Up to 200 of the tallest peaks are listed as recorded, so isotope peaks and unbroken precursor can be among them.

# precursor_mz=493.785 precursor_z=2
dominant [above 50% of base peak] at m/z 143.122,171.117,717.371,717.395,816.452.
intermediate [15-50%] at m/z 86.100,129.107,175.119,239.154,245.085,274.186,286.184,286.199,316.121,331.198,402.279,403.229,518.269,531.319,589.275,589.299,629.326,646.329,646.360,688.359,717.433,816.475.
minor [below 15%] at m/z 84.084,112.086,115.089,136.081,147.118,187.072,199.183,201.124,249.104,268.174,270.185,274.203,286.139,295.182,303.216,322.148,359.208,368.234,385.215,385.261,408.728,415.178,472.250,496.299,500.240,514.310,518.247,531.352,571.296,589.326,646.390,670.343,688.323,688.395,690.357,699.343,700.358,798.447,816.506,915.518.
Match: AVVADEVRK (99%)
Mods: none | Formula: C42H75N13O14 | Calculated mass: 985.5556 Da | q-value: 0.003 | Specificity: one end was not made by the enzyme | Residues the ladder does not order: R8-K9
Explained peaks: 112.086 = Imm-R-NH3; 270.185 = b3; 286.139 = internal-VAD; 286.184 = y2-NH3; 303.216 = y2; 385.215 = internal-EVR; 385.261 = y3-NH3; 402.279 = y3; 408.728 = y7++; 415.178 = internal-VADE; 500.240 = internal-DEVR; 531.319 = y4; 629.326 = y5-NH3; 646.360 = y5; 700.358 = y6-NH3; 717.395 = y6; 798.447 = y7-H2O; 816.452 = y7; 915.518 = y8

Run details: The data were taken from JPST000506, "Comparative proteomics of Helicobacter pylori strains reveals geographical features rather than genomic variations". Sample details: organism: Helicobacter pylori. Peptides were generated by digestion with trypsin.